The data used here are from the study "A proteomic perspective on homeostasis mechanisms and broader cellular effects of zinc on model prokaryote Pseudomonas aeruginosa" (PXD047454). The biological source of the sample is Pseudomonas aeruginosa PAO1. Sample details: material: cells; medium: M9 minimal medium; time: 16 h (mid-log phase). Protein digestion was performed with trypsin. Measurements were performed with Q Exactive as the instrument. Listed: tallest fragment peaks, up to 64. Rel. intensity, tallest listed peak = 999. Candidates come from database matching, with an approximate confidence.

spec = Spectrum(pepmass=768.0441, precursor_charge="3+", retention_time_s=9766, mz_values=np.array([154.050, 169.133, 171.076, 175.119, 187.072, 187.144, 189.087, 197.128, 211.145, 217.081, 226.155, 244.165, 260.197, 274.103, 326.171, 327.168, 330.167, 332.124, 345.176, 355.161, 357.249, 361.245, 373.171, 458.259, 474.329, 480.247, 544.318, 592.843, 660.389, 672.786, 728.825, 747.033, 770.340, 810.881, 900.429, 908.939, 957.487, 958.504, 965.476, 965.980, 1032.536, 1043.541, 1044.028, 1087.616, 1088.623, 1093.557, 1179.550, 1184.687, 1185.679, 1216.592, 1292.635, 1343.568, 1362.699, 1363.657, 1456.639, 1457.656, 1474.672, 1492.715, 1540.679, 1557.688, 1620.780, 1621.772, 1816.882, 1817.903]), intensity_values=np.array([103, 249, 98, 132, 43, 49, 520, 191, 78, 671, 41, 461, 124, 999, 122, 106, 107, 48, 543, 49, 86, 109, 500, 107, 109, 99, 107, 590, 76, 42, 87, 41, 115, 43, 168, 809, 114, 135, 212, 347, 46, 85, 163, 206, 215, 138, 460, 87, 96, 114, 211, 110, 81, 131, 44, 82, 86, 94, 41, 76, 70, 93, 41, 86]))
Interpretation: SEGVIPVEQFYNEQGELTIK and a sodium ion in place of a proton (+21.982 Da), position not fixed by the fragments - probable
Protein: Small ribosomal subunit protein bS1 (rpsA, Q9HZ71)
Residues: 44-63
Protein's organism: Pseudomonas aeruginosa
Measured neutral mass: 2301.110 Da
Explained peaks: int PV-CO (169.13), int EG (187.07), a_2 (189.09), int PV (197.13), int IP (211.15), b_2 (217.08), y_2 (260.20), b_3 (274.10), int PVE (326.17), a_4 (345.18), b_4-H2O (355.16), y_3 (361.25), b_4 (373.17), y_4 (474.33), y_13 2+ (810.88), y_15-NH3 2+ (900.43), y_15 2+ (908.94), y_16 2+ (965.48), y_16 2+ isotope (965.98), y_18 2+ (1043.54), y_10 (1216.59), b_12 (1363.66), b_13-H2O (1474.67), b_13 (1492.72), b_14 (1620.78), b_14 isotope (1621.77), y_15 (1816.88)